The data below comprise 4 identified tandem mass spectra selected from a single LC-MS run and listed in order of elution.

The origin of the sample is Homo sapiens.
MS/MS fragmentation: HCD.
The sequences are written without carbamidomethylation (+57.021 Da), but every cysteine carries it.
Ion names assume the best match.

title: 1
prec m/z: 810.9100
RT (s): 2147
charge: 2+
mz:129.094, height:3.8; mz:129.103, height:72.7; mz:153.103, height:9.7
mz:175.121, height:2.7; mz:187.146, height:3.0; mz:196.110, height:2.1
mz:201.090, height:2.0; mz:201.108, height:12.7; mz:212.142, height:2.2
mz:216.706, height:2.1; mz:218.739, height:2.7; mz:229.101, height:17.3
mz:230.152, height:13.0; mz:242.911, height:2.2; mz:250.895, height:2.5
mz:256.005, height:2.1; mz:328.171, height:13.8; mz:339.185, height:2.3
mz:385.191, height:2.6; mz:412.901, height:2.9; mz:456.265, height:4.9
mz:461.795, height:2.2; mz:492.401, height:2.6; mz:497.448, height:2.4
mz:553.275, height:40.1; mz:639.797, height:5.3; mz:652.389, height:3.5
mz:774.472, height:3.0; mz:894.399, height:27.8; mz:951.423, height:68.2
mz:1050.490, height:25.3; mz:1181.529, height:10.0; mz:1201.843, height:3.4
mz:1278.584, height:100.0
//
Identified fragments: 175.12 y1 +R, 553.28 y5, 894.40 y8 +PED, 951.42 y9 +G, 1050.49 y10 +V, 1181.53 y11 +M, 1278.58 y12 +P, 639.80 y12²⁺, 652.39 b6-H2O, 187.15 a2, 201.11 internal PM-CO, 212.14 internal TK-H2O, 229.10 internal PM, 230.15 internal TK, 328.17 internal PMV, 385.19 internal PMVG, 456.27 internal KPMV
Potential peptides:
1) LTKPMVGPEDAGSYR | 0.99
PTMs: none | Calculated monoisotopic mass: 1619.7977 Da | From protein: Izumo sperm-egg fusion protein 1 (IZUMO1, Q8IYV9) | Organism: Homo sapiens | Order taken from the database: L1-K3, P8-D10, A11-Y14

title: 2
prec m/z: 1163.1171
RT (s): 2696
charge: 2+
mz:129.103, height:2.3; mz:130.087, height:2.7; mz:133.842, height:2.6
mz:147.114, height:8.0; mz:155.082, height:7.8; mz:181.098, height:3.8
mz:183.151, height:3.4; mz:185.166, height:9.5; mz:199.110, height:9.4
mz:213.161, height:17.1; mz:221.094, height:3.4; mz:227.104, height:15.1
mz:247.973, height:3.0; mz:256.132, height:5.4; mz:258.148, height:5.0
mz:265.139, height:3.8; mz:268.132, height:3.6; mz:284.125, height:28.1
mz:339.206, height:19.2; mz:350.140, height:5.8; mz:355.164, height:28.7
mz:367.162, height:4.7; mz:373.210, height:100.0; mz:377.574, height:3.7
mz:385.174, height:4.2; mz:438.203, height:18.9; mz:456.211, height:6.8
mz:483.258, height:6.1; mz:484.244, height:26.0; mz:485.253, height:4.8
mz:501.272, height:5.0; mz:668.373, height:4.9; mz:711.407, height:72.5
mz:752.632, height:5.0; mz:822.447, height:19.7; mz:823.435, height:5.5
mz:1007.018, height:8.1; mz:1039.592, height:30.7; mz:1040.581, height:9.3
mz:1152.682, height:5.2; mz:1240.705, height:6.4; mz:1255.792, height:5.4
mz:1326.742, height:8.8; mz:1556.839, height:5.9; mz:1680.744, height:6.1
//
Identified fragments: 147.11 y1 +K, 373.21 y3 +PE, 501.27 y4 +Q, 711.41 y6 +PL, 1039.59 y9 +SLQ, 1152.68 y10 +I, 1326.74 y12 +SS, 1556.84 y14 +TE, 213.16 b2 +IV, 668.37 b7, 129.10 y1-H2O, 130.09 y1-NH3, 258.15 y2-H2O, 483.26 y4-H2O, 484.24 y4-NH3, 822.45 y7-NH3, 185.17 a2, 155.08 internal PG, 181.10 internal TP-H2O, 199.11 internal TP, 227.10 internal PE, 256.13 internal TPG, 284.13 internal PGE, 339.21 internal LQP, 355.16 internal QPE, 385.17 internal TPGE, 456.21 internal PGEAT
Potential peptides:
1) IVTPGEATTESSISLQPLQPEK | 0.90
PTMs: none | Calculated monoisotopic mass: 2324.2111 Da | From protein: Izumo sperm-egg fusion protein 1 (IZUMO1, Q8IYV9) | Organism: Homo sapiens | Order taken from the database: I1-V2, T3-A7, T9-E10, S14-Q16, P17-L18, P20-E21

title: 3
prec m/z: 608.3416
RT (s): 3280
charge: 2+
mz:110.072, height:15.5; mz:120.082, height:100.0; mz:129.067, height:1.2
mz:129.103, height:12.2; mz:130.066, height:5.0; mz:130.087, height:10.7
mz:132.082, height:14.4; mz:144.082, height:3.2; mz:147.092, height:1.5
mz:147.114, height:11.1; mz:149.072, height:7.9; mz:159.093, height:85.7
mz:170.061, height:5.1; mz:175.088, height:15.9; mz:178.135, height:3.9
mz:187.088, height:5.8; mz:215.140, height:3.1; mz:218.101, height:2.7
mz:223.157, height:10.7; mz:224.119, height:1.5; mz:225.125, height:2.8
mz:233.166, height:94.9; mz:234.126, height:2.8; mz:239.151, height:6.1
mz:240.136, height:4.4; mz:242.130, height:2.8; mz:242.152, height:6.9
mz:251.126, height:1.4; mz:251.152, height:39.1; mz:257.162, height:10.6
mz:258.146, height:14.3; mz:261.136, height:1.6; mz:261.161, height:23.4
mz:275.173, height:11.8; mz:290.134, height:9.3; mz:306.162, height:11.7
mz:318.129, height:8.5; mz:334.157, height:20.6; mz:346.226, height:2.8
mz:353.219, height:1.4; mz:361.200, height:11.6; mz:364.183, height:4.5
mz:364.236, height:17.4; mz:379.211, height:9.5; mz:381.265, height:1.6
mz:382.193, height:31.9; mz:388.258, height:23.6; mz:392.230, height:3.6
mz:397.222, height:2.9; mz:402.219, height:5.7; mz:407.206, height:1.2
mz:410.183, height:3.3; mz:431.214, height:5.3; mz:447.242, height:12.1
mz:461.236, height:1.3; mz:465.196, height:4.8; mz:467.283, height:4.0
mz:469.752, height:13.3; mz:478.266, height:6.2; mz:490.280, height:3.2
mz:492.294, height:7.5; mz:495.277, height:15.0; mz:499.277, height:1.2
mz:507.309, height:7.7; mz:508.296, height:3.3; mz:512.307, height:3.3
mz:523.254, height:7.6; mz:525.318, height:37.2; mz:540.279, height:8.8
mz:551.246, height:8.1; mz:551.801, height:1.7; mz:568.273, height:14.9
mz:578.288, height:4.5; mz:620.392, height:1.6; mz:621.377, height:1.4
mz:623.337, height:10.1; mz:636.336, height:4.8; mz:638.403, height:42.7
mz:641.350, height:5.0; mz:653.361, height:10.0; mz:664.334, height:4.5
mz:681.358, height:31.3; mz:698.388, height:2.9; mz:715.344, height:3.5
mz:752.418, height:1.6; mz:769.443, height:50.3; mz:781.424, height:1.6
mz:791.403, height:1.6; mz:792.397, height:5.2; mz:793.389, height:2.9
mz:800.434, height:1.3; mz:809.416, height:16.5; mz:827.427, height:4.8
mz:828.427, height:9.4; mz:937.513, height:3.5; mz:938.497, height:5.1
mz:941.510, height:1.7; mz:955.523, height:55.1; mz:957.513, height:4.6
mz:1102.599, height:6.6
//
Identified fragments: 147.11 y1 +K, 275.17 y2 +Q, 388.26 y3 +L, 525.32 y4 +H, 638.40 y5 +L, 769.44 y6 +M, 955.52 y7 +W, 478.27 y7²⁺, 1102.60 y8 +F, 551.80 y8²⁺, 261.16 b2 +LF, 447.24 b3 +W, 578.29 b4 +M, 828.43 b6 +LH, 941.51 b7 +L, 129.10 y1-H2O, 130.09 y1-NH3, 257.16 y2-H2O, 258.15 y2-NH3, 507.31 y4-H2O, 508.30 y4-NH3, 621.38 y5-NH3, 752.42 y6-NH3, 938.50 y7-NH3, 469.75 y7-NH3²⁺, 233.17 a2, 800.43 a6, 223.16 internal LH-CO, 242.15 internal LQ, 251.15 internal LH, 290.13 internal WM-CO, 306.16 internal FW-CO, 318.13 internal WM, 334.16 internal FW, 364.24 internal LHL, 379.21 internal HLQ, 382.19 internal MLH, 431.21 internal WML, 465.20 internal FWM, 492.29 internal LHLQ, 495.28 internal MLHL, 568.27 internal WMLH, 110.07 Imm-H, 120.08 Imm-F, 159.09 Imm-W
Potential peptides:
1) LFWMLHLQK | 0.99
PTMs: none | Calculated monoisotopic mass: 1214.6634 Da | From protein: Izumo sperm-egg fusion protein 1 (IZUMO1, Q8IYV9) | Organism: Homo sapiens | Order taken from the database: none

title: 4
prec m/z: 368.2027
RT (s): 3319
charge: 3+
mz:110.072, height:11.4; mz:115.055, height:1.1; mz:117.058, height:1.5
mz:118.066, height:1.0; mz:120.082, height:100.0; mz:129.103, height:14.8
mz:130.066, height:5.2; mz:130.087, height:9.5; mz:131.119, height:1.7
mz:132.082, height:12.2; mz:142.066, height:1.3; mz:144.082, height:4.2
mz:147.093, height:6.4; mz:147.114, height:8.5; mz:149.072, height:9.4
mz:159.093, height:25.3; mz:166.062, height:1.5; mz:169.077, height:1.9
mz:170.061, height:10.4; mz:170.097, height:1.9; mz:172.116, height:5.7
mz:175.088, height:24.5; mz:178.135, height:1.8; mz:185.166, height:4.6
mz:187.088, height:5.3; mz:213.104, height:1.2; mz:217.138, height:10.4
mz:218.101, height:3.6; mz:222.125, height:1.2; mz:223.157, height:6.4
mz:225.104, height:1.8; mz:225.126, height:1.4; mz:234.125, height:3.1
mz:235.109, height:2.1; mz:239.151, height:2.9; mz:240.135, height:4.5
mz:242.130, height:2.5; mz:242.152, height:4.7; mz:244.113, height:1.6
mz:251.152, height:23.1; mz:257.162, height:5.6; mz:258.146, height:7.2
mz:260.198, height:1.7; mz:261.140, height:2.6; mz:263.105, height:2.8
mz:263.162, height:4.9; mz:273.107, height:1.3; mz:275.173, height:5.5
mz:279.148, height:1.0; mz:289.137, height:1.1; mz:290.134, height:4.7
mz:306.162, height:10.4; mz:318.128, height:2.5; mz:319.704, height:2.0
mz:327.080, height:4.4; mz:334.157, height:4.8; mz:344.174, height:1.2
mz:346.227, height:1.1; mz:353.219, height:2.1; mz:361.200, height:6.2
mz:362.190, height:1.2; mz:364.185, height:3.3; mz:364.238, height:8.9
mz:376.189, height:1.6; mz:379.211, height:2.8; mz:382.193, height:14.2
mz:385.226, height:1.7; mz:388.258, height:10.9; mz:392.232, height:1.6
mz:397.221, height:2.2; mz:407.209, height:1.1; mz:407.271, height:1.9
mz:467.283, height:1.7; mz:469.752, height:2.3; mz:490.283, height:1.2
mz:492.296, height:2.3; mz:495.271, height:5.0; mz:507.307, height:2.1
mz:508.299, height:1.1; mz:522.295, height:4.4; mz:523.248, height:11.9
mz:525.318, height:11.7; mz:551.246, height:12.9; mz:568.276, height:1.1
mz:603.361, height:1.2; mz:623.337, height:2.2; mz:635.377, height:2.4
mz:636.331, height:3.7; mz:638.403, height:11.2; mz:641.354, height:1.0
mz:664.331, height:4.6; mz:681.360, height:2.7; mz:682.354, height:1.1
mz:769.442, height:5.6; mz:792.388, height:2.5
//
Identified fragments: 147.11 y1 +K, 275.17 y2 +Q, 388.26 y3 +L, 525.32 y4 +H, 263.16 y4²⁺, 638.40 y5 +L, 319.70 y5²⁺, 769.44 y6 +M, 385.23 y6²⁺, 334.16 b2 +FW, 129.10 y1-H2O, 130.09 y1-NH3, 257.16 y2-H2O, 258.15 y2-NH3, 507.31 y4-H2O, 469.75 y7-NH3²⁺, 306.16 a2, 223.16 internal LH-CO, 242.15 internal LQ, 251.15 internal LH, 290.13 internal WM-CO, 318.13 internal WM, 364.24 internal LHL, 379.21 internal HLQ, 382.19 internal MLH, 492.30 internal LHLQ, 568.28 internal WMLH, 110.07 Imm-H, 120.08 Imm-F, 159.09 Imm-W
Potential peptides:
1) FWMLHLQK | 0.99
PTMs: none | Calculated monoisotopic mass: 1101.5794 Da | From protein: Izumo sperm-egg fusion protein 1 (IZUMO1, Q8IYV9) | Organism: Homo sapiens | Order taken from the database: F1-W2